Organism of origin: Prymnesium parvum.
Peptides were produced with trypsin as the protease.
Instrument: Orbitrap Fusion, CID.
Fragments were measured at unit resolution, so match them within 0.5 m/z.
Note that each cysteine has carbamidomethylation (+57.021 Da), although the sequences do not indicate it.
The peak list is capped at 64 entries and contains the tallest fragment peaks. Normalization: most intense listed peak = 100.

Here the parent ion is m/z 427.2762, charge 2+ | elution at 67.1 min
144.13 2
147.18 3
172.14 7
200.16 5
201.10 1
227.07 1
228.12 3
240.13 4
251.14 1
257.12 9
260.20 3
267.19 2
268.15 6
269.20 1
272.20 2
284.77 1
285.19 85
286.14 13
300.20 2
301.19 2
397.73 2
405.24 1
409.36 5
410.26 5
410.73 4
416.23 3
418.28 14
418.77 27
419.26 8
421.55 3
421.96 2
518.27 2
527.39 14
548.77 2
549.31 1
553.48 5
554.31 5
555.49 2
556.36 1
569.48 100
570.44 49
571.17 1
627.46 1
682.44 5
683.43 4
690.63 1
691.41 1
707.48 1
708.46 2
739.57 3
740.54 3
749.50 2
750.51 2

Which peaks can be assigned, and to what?
- 147.18: y1
- 260.20: y2
- 569.48: y5
- 739.57: y7
- 172.14: b2
- 285.19: b3
- 268.15: b3-NH3
- 257.12: a3
- 418.28: p-H2O++
- 570.44: y5 isotope

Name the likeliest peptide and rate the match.
NGLPVIIK - almost certain

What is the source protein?
pyruvate carboxylase (AB1Y20_022075, A0AB34JG84), residues 221 to 228.

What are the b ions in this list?
b2 and b3.

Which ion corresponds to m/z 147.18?
Peak m/z 147.18 -> y1: the last residue (K), charge 1+.